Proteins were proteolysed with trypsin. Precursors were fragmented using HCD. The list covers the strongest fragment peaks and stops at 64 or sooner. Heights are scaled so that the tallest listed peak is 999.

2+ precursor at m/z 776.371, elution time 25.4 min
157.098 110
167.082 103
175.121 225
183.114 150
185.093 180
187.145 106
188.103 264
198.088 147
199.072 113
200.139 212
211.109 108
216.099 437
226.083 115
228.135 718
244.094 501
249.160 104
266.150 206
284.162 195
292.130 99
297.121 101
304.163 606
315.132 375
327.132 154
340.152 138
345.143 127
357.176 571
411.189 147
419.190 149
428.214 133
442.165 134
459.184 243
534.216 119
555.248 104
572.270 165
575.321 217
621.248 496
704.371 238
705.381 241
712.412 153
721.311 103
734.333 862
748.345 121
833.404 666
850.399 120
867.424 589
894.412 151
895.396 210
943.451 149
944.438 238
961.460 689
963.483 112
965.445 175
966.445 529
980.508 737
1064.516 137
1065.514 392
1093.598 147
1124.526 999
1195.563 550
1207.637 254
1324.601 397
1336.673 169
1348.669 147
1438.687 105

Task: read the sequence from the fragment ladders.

The neutral mass of the precursor (m/z 776.371, 2+) is 1550.727 Da.

Here is the y series, read from the C-terminus and starting from water plus a proton (19.018):
y1 175.121: +156.103 = R
y2 304.163: +129.042 = E
y3 419.190: +115.027 = D
y4 534.216: +115.026 = D
y5 621.248: +87.032 = S
y6 734.333: +113.085 = L/I
y7 833.404: +99.071 = V
y8 961.460: +128.056 = Q
y9 1124.526: +163.066 = Y
y10 1195.563: +71.037 = A
y11 1324.601: +129.038 = E
Spacing between the final y ion and MH+: 227.13 = a gap, perhaps A + R, or L/I + N, or Q + V

From a start of one proton (1.007), the b ions read from the N-terminal end:
b2 228.135: +227.128 = a gap, perhaps A + R, or L/I + N, or Q + V
b3 357.176: +129.041 = E
b4 428.214: +71.038 = A

These singly charged ions give only part of the sequence: [227.128 Da]EAYQVLSDDER. Each L may be isoleucine.

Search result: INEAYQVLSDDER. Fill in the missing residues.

The gap of 227.128 is IN, calculated 227.127.
The peptide's calculated mass is 1550.721 Da.

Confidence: confident
Peaks accounted for: {"y_1 +R": 175.121, "y_2 +E": 304.163, "y_3 +D": 419.190, "y_4 +D": 534.216, "y_5 +S": 621.248, "y_6 +L": 734.333, "y_7 +V": 833.404, "y_8 +Q": 961.460, "y_9 +Y": 1124.526, "y_10 +A": 1195.563, "y_11 +E": 1324.601, "b_2 +IN": 228.135, "b_3 +E": 357.176, "b_4 +A": 428.214, "y_8-H2O": 943.451, "y_8-NH3": 944.438, "b_2-NH3": 211.109, "b_3-NH3": 340.152, "b_4-NH3": 411.189, "a_2": 200.139, "internal NE-CO": 216.099, "internal NE-H2O": 226.083, "internal NE": 244.094, "internal YQ": 292.130, "internal NEA-H2O": 297.121, "internal NEA": 315.132}